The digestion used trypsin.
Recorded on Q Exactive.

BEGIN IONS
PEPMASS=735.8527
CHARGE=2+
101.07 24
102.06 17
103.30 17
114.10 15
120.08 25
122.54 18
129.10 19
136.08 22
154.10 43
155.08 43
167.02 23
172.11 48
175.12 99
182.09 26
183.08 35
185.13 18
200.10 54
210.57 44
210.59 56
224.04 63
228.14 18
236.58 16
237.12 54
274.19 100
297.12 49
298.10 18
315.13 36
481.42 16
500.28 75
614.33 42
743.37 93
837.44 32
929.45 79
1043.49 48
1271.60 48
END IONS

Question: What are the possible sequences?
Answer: QADLNWENPEVR
Confidence: 99%

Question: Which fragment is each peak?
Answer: 101.07 (a_1); 102.06 (imm E); 172.11 (a_2); 175.12 (y_1); 182.09 (b_2-H2O); 183.08 (b_2-NH3); 200.10 (b_2); 228.14 (internal LN); 274.19 (y_2); 297.12 (b_3-H2O); 298.10 (b_3-NH3); 315.13 (b_3); 500.28 (y_4); 614.33 (y_5); 743.37 (y_6); 929.45 (y_7); 1043.49 (y_8); 1271.60 (y_10)